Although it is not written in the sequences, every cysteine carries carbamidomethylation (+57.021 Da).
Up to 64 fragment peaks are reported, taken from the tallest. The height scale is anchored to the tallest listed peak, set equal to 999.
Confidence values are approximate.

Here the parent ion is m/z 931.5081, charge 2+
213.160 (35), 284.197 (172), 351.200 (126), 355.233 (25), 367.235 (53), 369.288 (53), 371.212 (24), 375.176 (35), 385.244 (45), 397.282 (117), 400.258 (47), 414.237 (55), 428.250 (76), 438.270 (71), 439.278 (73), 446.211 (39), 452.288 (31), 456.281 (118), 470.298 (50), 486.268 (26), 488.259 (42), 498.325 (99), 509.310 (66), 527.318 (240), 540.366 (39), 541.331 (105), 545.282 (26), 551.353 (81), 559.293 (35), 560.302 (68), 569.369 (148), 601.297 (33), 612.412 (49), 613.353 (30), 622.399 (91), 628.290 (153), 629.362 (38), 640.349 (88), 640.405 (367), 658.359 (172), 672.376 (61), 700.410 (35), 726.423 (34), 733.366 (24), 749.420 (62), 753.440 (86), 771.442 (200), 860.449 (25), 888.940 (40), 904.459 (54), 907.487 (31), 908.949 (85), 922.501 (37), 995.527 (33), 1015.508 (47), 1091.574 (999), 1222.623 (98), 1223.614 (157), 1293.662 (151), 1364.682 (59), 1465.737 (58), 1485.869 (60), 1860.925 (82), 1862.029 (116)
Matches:
* IVAITAAMPSGTGLDLFGK | very strong
Mods: none
Elemental formula: C84H140N20O25S
Precursor mass error: -0.1 ppm
Explained intensity: 54%
Cleavages seen: 10 of 18
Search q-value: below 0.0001
Protein: 1-deoxy-D-xylulose-5-phosphate synthase (dxs, B8GXC4)
Protein positions: 338-356
Order taken from the database: I1-V2, P9-S10, G11-T12, G13-L16, F17-K19
Peak labels: 213.160 [b2], 284.197 [b3], 351.200 [y3], 369.288 [a4], 385.244 [int VAIT], 397.282 [b4], 498.325 [b5], 551.353 [b6-H2O], 569.369 [b6], 612.412 [a7], 622.399 [b7-H2O], 640.405 [b7], 733.366 [y15²⁺], 749.420 [y7], 753.440 [b8-H2O], 771.442 [b8], 907.487 [y9], 922.501 [p-H2O²⁺], 1091.574 [y11], 1222.623 [y12], 1293.662 [y13], 1364.682 [y14], 1465.737 [y15]

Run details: The sample derives from Caulobacter vibrioides NA1000. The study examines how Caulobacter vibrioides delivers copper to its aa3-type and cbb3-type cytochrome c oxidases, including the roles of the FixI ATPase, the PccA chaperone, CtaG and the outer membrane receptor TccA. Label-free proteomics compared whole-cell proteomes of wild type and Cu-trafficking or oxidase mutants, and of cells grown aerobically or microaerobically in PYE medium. Experimental condition: strain: NA1000; material: whole cells. For digestion, trypsin was used. The instrument in this experiment was timsTOF Pro.